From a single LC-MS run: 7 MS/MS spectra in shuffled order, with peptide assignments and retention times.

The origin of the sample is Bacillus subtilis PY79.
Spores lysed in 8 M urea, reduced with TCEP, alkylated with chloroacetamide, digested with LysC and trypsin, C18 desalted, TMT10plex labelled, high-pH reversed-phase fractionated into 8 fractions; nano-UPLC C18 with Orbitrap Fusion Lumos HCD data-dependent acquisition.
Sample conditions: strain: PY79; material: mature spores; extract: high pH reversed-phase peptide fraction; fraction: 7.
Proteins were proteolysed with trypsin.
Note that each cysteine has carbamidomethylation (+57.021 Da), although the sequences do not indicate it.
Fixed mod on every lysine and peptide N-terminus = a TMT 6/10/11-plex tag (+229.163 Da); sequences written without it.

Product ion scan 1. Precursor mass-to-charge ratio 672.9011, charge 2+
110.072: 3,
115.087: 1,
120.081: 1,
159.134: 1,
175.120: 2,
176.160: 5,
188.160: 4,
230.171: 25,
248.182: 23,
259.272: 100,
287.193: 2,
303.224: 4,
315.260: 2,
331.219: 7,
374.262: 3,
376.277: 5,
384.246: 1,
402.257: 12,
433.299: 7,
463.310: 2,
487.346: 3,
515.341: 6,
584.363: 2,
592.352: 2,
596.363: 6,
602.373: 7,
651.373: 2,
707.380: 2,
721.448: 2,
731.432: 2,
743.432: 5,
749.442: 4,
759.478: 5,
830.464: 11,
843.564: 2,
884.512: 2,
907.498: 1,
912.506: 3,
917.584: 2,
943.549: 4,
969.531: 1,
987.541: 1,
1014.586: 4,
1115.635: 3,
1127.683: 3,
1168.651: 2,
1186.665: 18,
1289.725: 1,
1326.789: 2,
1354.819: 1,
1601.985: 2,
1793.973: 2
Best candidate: TAISFYGK
Conf.: confident, 99%
Ion assignments:
| m/z | ion |
|---|---|
| 376.277 | y1+ +K |
| 433.299 | y2+ +G |
| 596.363 | y3+ +Y |
| 743.432 | y4+ +F |
| 830.464 | y5+ +S |
| 943.549 | y6+ +I |
| 1014.586 | y7+ +A |
| 331.219 | b1+ +T |
| 402.257 | b2+ +A |
| 515.341 | b3+ +I |
| 602.373 | b4+ +S |
| 749.442 | b5+ +F |
| 912.506 | b6+ +Y |
| 969.531 | b7+ +G |
| 384.246 | b2-H2O+ |
| 584.363 | b4-H2O+ |
| 731.432 | b5-H2O+ |
| 303.224 | a1+ |
| 374.262 | a2+ |
| 487.346 | a3+ |
| 721.448 | a5+ |
| 884.512 | a6+ |
| 120.081 | Imm-F |
| 230.171 | whole tag |
RT (min): 57.5

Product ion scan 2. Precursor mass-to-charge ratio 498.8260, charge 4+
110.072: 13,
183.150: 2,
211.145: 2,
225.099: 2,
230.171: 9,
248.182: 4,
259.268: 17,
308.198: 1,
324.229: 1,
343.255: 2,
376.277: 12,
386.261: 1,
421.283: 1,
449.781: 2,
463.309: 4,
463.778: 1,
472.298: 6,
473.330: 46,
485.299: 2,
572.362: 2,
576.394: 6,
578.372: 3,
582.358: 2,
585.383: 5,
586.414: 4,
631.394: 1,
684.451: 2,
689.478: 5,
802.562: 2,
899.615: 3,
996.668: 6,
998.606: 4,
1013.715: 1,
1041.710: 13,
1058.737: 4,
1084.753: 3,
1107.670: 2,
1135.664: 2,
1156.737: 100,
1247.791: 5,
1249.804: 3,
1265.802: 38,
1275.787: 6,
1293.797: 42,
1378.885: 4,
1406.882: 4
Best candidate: LEIVKDHLLPK
Conf.: confident, 99%
Ion assignments:
| m/z | ion |
|---|---|
| 376.277 | y1+ +K |
| 473.330 | y2+ +P |
| 586.414 | y3+ +L |
| 343.255 | b1+ +L |
| 472.298 | b2+ +E |
| 585.383 | b3+ +I |
| 684.451 | b4+ +V |
| 1041.710 | b5+ +K |
| 1156.737 | b6+ +D |
| 1293.797 | b7+ +H |
| 1406.882 | b8+ +L |
| 1275.787 | b7-H2O+ |
| 1013.715 | a5+ |
| 1265.802 | a7+ |
| 1378.885 | a8+ |
| 183.150 | LP-CO internal |
| 211.145 | LP internal |
| 324.229 | LLP internal |
| 572.362 | VKD internal |
| 110.072 | Imm-H |
| 230.171 | whole tag |
RT (min): 73.1

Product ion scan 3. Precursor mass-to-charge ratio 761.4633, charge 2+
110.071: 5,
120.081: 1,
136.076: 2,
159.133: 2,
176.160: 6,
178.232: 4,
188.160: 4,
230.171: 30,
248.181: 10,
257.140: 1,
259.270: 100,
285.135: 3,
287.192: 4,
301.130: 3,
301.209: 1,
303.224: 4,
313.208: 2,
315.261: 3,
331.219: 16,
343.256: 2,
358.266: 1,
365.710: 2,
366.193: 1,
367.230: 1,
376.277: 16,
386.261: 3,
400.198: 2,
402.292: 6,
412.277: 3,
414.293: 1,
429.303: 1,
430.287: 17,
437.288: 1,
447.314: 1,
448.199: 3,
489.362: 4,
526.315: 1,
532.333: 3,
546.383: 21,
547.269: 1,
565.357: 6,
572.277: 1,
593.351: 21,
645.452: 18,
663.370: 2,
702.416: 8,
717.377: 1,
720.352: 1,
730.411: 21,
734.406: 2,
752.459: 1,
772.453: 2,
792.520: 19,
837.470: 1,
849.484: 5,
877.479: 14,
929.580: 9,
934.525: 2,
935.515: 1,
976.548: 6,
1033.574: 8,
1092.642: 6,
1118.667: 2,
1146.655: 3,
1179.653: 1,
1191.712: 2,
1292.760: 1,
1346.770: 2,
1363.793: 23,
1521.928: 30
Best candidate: TVYHFVGIK
Conf.: confident, 99%
Ion assignments:
| m/z | ion |
|---|---|
| 376.277 | y1+ +K |
| 489.362 | y2+ +I |
| 546.383 | y3+ +G |
| 645.452 | y4+ +V |
| 792.520 | y5+ +F |
| 929.580 | y6+ +H |
| 1092.642 | y7+ +Y |
| 1191.712 | y8+ +V |
| 331.219 | b1+ +T |
| 430.287 | b2+ +V |
| 593.351 | b3+ +Y |
| 730.411 | b4+ +H |
| 365.710 | b4++ |
| 877.479 | b5+ +F |
| 976.548 | b6+ +V |
| 1033.574 | b7+ +G |
| 1146.655 | b8+ +I |
| 358.266 | y1-H2O+ |
| 412.277 | b2-H2O+ |
| 303.224 | a1+ |
| 402.292 | a2+ |
| 565.357 | a3+ |
| 702.416 | a4+ |
| 849.484 | a5+ |
| 1118.667 | a8+ |
| 752.459 | parent-H2O++ |
| 1521.928 | parent+ |
| 257.140 | HF-CO internal |
| 285.135 | HF internal |
| 301.130 | YH internal |
| 400.198 | VYH internal |
| 448.199 | YHF internal |
| 547.269 | VYHF internal |
| 110.071 | Imm-H |
| 120.081 | Imm-F |
| 136.076 | Imm-Y |
| 230.171 | whole tag |
RT (min): 58.2

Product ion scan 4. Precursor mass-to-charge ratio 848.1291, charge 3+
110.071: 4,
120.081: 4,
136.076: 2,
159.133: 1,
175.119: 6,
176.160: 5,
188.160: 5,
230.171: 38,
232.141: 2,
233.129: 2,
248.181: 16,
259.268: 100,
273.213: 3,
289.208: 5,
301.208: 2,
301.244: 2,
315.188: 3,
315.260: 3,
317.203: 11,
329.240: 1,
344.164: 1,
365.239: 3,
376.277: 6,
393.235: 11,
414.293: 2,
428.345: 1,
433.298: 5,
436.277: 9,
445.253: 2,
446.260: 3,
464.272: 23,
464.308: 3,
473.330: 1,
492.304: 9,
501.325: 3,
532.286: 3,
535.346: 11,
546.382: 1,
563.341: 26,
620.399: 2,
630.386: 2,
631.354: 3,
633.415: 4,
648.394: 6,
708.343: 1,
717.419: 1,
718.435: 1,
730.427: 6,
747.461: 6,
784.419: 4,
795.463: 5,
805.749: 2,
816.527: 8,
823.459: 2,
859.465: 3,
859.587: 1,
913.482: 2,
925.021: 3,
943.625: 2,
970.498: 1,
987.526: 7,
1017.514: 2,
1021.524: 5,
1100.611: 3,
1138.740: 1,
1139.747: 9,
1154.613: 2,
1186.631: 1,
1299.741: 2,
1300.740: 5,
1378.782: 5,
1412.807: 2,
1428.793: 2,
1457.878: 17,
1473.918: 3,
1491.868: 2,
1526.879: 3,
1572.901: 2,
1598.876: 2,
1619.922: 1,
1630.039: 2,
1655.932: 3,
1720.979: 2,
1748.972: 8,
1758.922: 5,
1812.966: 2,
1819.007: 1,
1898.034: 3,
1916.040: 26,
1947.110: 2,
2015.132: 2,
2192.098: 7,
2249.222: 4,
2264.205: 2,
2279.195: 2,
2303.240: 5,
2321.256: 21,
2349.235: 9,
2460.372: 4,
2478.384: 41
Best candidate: SFVPYM[+15.9949]DKIQEVVSNVGR
Conf.: confident, 99%
Ion assignments:
| m/z | ion |
|---|---|
| 175.119 | y1+ +R |
| 232.141 | y2+ +G |
| 445.253 | y4+ +NV |
| 532.286 | y5+ +S |
| 631.354 | y6+ +V |
| 730.427 | y7+ +V |
| 859.465 | y8+ +E |
| 987.526 | y9+ +Q |
| 1100.611 | y10+ +I |
| 1457.878 | y11+ +K |
| 1572.901 | y12+ +D |
| 317.203 | b1+ +S |
| 464.272 | b2+ +F |
| 563.341 | b3+ +V |
| 823.459 | b5+ +PY |
| 970.498 | b6+ +M[+15.9949] |
| 1812.966 | b11+ |
| 1655.932 | y13-CH4SO+ |
| 1819.007 | y14-CH4SO+ |
| 1916.040 | y15-CH4SO+ |
| 2015.132 | y16-CH4SO+ |
| 446.260 | b2-H2O+ |
| 1021.524 | b7-CH4SO+ |
| 1378.782 | b8-CH4SO+ |
| 1491.868 | b9-CH4SO+ |
| 1619.922 | b10-CH4SO+ |
| 1748.972 | b11-CH4SO+ |
| 1947.110 | b13-CH4SO+ |
| 289.208 | a1+ |
| 436.277 | a2+ |
| 535.346 | a3+ |
| 795.463 | a5+ |
| 120.081 | Imm-F |
| 136.076 | Imm-Y |
| 230.171 | whole tag |
RT (min): 86.1

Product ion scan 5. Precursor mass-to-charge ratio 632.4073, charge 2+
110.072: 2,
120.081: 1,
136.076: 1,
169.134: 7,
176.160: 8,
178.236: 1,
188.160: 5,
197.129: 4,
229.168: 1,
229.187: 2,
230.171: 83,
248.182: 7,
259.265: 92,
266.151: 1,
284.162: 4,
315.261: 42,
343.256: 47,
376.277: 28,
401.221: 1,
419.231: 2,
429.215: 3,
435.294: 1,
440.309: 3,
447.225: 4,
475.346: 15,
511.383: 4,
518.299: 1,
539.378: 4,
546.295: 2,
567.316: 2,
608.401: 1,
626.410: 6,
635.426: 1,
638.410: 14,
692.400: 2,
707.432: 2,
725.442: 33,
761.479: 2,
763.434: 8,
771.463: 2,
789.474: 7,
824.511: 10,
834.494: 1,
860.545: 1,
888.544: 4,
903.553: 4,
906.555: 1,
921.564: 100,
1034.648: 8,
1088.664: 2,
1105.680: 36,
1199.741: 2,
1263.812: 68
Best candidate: LPVSYVK
Conf.: confident, 99%
Ion assignments:
| m/z | ion |
|---|---|
| 376.277 | y1+ +K |
| 475.346 | y2+ +V |
| 638.410 | y3+ +Y |
| 725.442 | y4+ +S |
| 824.511 | y5+ +V |
| 921.564 | y6+ +P |
| 343.256 | b1+ +L |
| 440.309 | b2+ +P |
| 539.378 | b3+ +V |
| 626.410 | b4+ +S |
| 789.474 | b5+ +Y |
| 888.544 | b6+ +V |
| 707.432 | y4-H2O+ |
| 903.553 | y6-H2O+ |
| 608.401 | b4-H2O+ |
| 771.463 | b5-H2O+ |
| 315.261 | a1+ |
| 511.383 | a3+ |
| 761.479 | a5+ |
| 860.545 | a6+ |
| 1263.812 | parent+ |
| 169.134 | PV-CO internal |
| 197.129 | PV internal |
| 266.151 | PVS-H2O internal |
| 284.162 | PVS internal |
| 447.225 | PVSY internal |
| 546.295 | PVSYV internal |
| 136.076 | Imm-Y |
| 230.171 | whole tag |
RT (min): 60.6

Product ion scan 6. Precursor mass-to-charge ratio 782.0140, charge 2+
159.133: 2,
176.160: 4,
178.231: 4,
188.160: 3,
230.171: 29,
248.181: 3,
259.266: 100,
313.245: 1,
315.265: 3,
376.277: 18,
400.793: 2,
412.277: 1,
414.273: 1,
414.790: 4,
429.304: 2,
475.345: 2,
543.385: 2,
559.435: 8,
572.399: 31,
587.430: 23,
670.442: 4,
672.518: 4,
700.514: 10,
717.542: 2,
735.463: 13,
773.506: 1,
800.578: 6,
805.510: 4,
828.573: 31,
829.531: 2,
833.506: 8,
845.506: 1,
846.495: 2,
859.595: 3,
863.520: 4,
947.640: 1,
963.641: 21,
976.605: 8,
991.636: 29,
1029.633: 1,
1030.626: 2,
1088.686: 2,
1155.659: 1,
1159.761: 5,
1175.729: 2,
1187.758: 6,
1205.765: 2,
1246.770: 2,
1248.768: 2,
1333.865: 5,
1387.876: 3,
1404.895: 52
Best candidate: KLQYPVK
Conf.: confident, 99%
Ion assignments:
| m/z | ion |
|---|---|
| 376.277 | y1+ +K |
| 475.345 | y2+ +V |
| 572.399 | y3+ +P |
| 735.463 | y4+ +Y |
| 863.520 | y5+ +Q |
| 976.605 | y6+ +L |
| 587.430 | b1+ +K |
| 700.514 | b2+ +L |
| 828.573 | b3+ +Q |
| 991.636 | b4+ +Y |
| 1088.686 | b5+ +P |
| 1187.758 | b6+ +V |
| 846.495 | y5-NH3+ |
| 559.435 | a1+ |
| 672.518 | a2+ |
| 800.578 | a3+ |
| 963.641 | a4+ |
| 1159.761 | a6+ |
| 773.506 | parent-NH3++ |
| 230.171 | whole tag |
RT (min): 45.3

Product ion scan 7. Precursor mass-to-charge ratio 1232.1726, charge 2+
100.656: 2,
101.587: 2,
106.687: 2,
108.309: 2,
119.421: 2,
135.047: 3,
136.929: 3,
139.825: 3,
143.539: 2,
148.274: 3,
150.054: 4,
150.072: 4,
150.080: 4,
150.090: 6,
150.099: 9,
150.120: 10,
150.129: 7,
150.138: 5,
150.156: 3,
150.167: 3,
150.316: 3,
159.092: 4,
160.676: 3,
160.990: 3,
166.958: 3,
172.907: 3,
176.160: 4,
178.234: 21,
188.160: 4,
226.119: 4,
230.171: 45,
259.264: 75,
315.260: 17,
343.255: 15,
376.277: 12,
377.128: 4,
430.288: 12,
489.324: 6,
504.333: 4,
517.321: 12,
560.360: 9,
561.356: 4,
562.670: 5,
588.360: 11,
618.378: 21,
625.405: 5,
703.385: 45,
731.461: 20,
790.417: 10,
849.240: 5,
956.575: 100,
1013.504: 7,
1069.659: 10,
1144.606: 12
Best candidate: ISSADSM[+15.9949]ASLWIPQLGGQK
Conf.: confident, 99%
Ion assignments:
| m/z | ion |
|---|---|
| 376.277 | y1+ +K |
| 504.333 | y2+ +Q |
| 561.356 | y3+ +G |
| 618.378 | y4+ +G |
| 731.461 | y5+ +L |
| 956.575 | y7+ +PQ |
| 1069.659 | y8+ +I |
| 343.255 | b1+ +I |
| 430.288 | b2+ +S |
| 517.321 | b3+ +S |
| 588.360 | b4+ +A |
| 703.385 | b5+ +D |
| 790.417 | b6+ +S |
| 1144.606 | b10-CH4SO+ |
| 315.260 | a1+ |
| 489.324 | a3+ |
| 560.360 | a4+ |
| 226.119 | PQ internal |
| 159.092 | Imm-W |
| 230.171 | whole tag |
RT (min): 85.5